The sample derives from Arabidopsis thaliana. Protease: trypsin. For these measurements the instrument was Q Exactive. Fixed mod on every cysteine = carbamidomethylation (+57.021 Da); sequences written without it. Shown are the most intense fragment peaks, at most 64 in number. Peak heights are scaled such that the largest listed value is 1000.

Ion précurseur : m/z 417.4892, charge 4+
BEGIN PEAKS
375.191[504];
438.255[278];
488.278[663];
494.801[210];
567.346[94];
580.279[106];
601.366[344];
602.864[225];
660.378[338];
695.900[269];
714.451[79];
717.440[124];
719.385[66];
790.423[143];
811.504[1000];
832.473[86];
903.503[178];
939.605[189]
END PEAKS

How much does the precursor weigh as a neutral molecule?
M = (m/z − 1.00728) × 4 = 1665.928 Da.

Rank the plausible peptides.
#1 YLADAGHKPLLLEAR (confidence 99%)

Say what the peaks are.
  488.278 y4
  567.346 y10^2
  601.366 y5
  602.864 y11^2
  660.378 y12^2
  695.900 y13^2
  714.451 y6
  811.504 y7
  939.605 y8

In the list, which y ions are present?
y4, y5, y6, y7, y8, y10, y11, y12 and y13.

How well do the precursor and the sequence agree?
Compared with the calculated m/z (417.4873), the error amounts to +4.5 ppm.